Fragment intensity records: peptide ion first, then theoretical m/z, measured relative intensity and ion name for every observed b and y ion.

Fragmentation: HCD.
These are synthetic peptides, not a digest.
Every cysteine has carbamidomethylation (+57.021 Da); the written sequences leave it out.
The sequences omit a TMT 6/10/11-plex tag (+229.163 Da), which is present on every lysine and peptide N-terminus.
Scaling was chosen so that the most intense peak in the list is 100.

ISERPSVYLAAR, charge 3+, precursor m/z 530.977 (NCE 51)
175.119 100 y1+
246.156 10 y2+
317.193 14 y3+
343.254 43 b1+
358.219 10 b4++
406.745 4 b5++
430.277 44 y4+
450.261 13 b6++
499.795 8 b7++
559.329 27 b3+
581.322 6 y10++
593.341 18 y5+
692.409 8 y6+
779.441 12 y7+
876.494 17 y8+
998.583 3 b7+
1161.646 3 b8+

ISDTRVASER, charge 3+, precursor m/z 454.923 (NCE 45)
175.119 100 y1+
304.162 6 y2+
343.254 34 b1+
359.204 9 y6++
391.194 20 y3+
401.735 11 b5++
409.728 87 y7++
430.286 26 b2+
451.269 1 b6++
462.231 53 y4+
486.787 2 b7++
510.757 2 y9++
545.313 68 b3+
561.299 45 y5+
646.361 4 b4+

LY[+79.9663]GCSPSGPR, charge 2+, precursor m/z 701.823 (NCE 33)
175.119 47 y1+
272.172 45 y2+
329.193 44 y3+
343.254 74 b1+
416.225 10 y4+
513.278 100 y5+
586.284 25 b2+
600.310 33 y6+
643.305 14 b3+
760.341 11 y7+
803.336 27 b4+
817.362 30 y8+
890.368 61 b5+
1060.392 47 y9+
1074.453 20 b7+
1131.474 23 b8+
1228.527 26 b9+

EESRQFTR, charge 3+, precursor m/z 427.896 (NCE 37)
175.119 100 y1+
276.167 43 y2+
359.213 94 b1+
366.198 42 b4++
397.717 86 y6++
423.235 65 y3+
430.227 30 b5++
462.238 26 y7++
488.255 87 b2+
503.761 16 b6++
551.294 84 y4+
554.285 30 b7++
575.287 35 b3+

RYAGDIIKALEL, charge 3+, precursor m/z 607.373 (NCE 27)
132.102 6 y1+
261.145 6 y2+
310.690 1 b3++
374.229 4 y3+
386.271 2 b1+
396.714 100 b5++
453.256 9 b6++
509.798 13 b7++
572.363 2 y8++
688.427 13 b8++
723.945 12 b9++
780.487 15 b10++
792.420 4 b5+
802.524 9 y5+
845.009 7 b11++
915.608 5 y6+
1028.692 17 y7+